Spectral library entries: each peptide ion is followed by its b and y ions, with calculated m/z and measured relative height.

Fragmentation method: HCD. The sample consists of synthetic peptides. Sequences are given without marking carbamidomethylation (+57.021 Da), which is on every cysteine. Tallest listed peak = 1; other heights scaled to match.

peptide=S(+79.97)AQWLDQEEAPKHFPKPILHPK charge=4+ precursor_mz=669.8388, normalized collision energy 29
147.113 / 0.040 [y1]
239.043 / 0.040 [b2]
244.166 / 0.640 [y2]
352.726 / 0.210 [y6^2+]
367.101 / 0.200 [b3]
381.224 / 0.060 [y3]
465.300 / 0.080 [y8^2+]
480.294 / 0.060 [y12^3+]
494.309 / 0.050 [y4]
503.973 / 0.080 [y13^3+]
538.834 / 0.040 [y9^2+]
546.987 / 0.060 [y14^3+]
553.181 / 0.040 [b4]
590.002 / 0.020 [y15^3+]
607.364 / 0.100 [y10^2+]
632.688 / 0.100 [y16^3+]
671.030 / 0.450 [y17^3+]
704.445 / 0.520 [y6]
708.725 / 0.490 [y18^3+]
719.938 / 0.350 [y12^2+]
755.456 / 0.210 [y13^2+]
770.751 / 1.000 [y19^3+]
813.438 / 0.030 [y20^3+]
819.978 / 0.170 [y14^2+]
832.540 / 0.020 [y7]
837.117 / 0.010 [y21^3+]
884.499 / 0.250 [y15^2+]
929.593 / 0.160 [y8]
948.528 / 0.070 [y16^2+]
1006.042 / 0.300 [y17^2+]
1062.584 / 0.060 [y18^2+]
1076.661 / 0.020 [y9]
1213.720 / 0.020 [y10]

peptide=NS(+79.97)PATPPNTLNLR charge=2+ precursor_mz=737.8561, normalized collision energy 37
175.119 / 0.060 [y1]
282.049 / 0.030 [b2]
288.203 / 0.010 [y2]
402.246 / 0.020 [y3]
414.240 / 0.060 [y7^2+]
450.138 / 0.020 [b4]
462.767 / 0.280 [y8^2+]
515.330 / 0.020 [y4]
616.378 / 0.030 [y5]
730.421 / 0.040 [y6]
827.473 / 0.230 [y7]
924.526 / 1.000 [y8]
1025.574 / 0.150 [y9]
1096.611 / 0.090 [y10]
1193.664 / 0.040 [y11]

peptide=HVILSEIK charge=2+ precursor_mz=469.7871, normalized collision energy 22
147.113 / 0.200 [y1]
237.135 / 0.790 [b2]
260.197 / 0.560 [y2]
350.219 / 0.100 [b3]
389.239 / 0.010 [y3]
463.303 / 0.080 [b4]
476.271 / 0.050 [y4]
550.335 / 0.030 [b5]
589.356 / 0.120 [y5]
679.377 / 0.440 [b6]
702.440 / 1.000 [y6]
792.461 / 0.140 [b7]
801.508 / 0.300 [y7]

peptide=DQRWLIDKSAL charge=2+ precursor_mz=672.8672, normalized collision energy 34
132.102 / 0.130 [y1]
203.139 / 0.140 [y2]
244.093 / 0.060 [b2]
290.171 / 0.050 [y3]
350.182 / 0.030 [b5^2+]
400.194 / 0.200 [b3]
406.724 / 0.040 [b6^2+]
418.266 / 0.160 [y4]
528.285 / 0.060 [b8^2+]
533.293 / 0.130 [y5]
571.801 / 0.610 [b9^2+]
586.273 / 0.150 [b4]
607.320 / 0.290 [b10^2+]
615.354 / 0.330 [y10^2+]
646.377 / 0.040 [y6]
699.357 / 0.600 [b5]
812.441 / 1.000 [b6]
927.468 / 0.870 [b7]
1055.563 / 0.260 [b8]

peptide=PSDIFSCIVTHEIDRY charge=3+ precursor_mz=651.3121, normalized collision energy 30
182.081 / 0.210 [y1]
185.092 / 0.360 [b2]
300.119 / 0.830 [b3]
338.182 / 0.270 [y2]
413.203 / 0.270 [b4]
416.701 / 0.220 [y6^2+]
453.209 / 0.090 [y3]
467.225 / 0.180 [y7^2+]
516.759 / 0.090 [y8^2+]
560.271 / 0.100 [b5]
566.293 / 0.190 [y4]
573.301 / 0.050 [y9^2+]
629.300 / 0.040 [b11^2+]
647.304 / 0.040 [b6]
653.316 / 0.180 [y10^2+]
693.822 / 0.020 [b12^2+]
695.336 / 0.330 [y5]
696.832 / 0.570 [y11^2+]
770.367 / 1.000 [y12^2+]
807.334 / 0.090 [b7]
826.909 / 0.250 [y13^2+]
832.395 / 0.360 [y6]
884.422 / 0.510 [y14^2+]
920.418 / 0.080 [b8]
927.938 / 0.770 [y15^2+]
933.442 / 0.520 [y7]
1019.487 / 0.010 [b9]
1032.511 / 0.290 [y8]
1145.595 / 0.100 [y9]
1305.626 / 0.080 [y10]

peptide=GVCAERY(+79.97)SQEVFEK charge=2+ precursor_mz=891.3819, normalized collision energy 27
147.113 / 0.310 [y1]
157.097 / 0.020 [b2]
276.155 / 0.420 [y2]
317.128 / 0.050 [b3]
388.165 / 0.020 [b4]
423.224 / 1.000 [y3]
522.292 / 0.410 [y4]
566.218 / 0.090 [b9^2+]
630.739 / 0.760 [b10^2+]
633.282 / 0.040 [y9^2+]
651.335 / 0.150 [y5]
673.309 / 0.040 [b6]
680.274 / 0.330 [b11^2+]
697.803 / 0.020 [y10^2+]
733.322 / 0.070 [y11^2+]
753.808 / 0.080 [b12^2+]
779.393 / 0.050 [y6]
813.337 / 0.230 [y12^2+]
818.329 / 0.140 [b13^2+]
862.871 / 0.050 [y13^2+]
866.425 / 0.060 [y7]
916.338 / 0.050 [b7]
1003.370 / 0.120 [b8]
1109.455 / 0.040 [y8]
1131.429 / 0.180 [b9]
1260.471 / 0.550 [b10]
1265.556 / 0.040 [y9]
1359.540 / 0.810 [b11]
1506.608 / 0.310 [b12]
1635.651 / 0.220 [b13]